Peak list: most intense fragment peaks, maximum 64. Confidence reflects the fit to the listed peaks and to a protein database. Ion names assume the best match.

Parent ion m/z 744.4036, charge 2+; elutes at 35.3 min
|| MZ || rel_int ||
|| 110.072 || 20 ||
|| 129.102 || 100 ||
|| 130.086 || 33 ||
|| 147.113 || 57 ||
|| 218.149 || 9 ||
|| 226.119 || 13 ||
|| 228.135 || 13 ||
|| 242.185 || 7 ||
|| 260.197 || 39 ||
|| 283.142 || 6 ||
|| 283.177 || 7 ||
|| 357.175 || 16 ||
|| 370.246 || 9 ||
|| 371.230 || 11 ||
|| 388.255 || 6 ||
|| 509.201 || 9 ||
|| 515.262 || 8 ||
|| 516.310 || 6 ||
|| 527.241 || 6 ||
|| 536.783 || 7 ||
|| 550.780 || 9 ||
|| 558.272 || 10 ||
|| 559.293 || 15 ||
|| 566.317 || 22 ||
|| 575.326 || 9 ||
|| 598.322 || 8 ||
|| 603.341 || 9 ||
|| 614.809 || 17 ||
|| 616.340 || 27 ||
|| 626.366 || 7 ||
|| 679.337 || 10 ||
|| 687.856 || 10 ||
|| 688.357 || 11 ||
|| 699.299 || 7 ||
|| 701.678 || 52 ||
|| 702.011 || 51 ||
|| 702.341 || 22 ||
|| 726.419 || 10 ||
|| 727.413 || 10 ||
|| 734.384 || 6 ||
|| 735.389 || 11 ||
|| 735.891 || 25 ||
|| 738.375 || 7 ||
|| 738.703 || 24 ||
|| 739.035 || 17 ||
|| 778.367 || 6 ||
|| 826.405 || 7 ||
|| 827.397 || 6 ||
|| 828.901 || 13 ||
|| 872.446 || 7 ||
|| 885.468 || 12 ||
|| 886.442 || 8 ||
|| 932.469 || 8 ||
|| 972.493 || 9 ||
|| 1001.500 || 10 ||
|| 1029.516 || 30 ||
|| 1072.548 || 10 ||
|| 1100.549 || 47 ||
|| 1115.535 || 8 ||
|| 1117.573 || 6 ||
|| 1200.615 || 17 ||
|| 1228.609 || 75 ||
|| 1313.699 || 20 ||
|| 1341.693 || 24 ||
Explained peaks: y1 +K (147.113), y2 +I (260.197), y3 +Q (388.255), y5 +GA (516.310), y6 +S (603.341), y7 +M (734.384), y10^2+ +IRQ (566.317), y12^2+ +NE (687.856), b2 +IN (228.135), b3 +E (357.175), b5 +IR (626.366), b7 +QM (885.468), b8 +S (972.493), b9 +G (1029.516), b9^2+ (515.262), b10 +A (1100.549), b10^2+ (550.780), b11 +Q (1228.609), b11^2+ (614.809), b12 +I (1341.693), y1-H2O (129.102), y1-NH3 (130.086), y2-H2O (242.185), y3-H2O (370.246), y3-NH3 (371.230), y12-NH3^2+ (679.337), a10 (1072.548), a11 (1200.615), a12 (1313.699), precursor-H2O^2+ (735.389), precursor-NH3^2+ (735.891), y12^2+ isotope (688.357)
Candidates:
- INEIRQMSGAQIK | 0.99
PTMs: none; Formula: C62H110N20O20S; Mass error: +0.0 ppm; Explained intensity: 62%; Bonds covered: 11 of 12; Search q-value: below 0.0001; Measured neutral mass: 1486.793 Da

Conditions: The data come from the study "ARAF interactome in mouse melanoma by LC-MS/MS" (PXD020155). The sample analysed here came from Mus musculus. Conditions of this sample: strain: NRAS-mutated mouse melanoma cells; material: cultured melanoma cells; medium: HAM F-12 with 10% fetal bovine serum; extract: anti-ARAF immunoprecipitation, on-bead tryptic digest. Digestion protease: trypsin. Spectra from Q Exactive HF-X, fragmentation method HCD.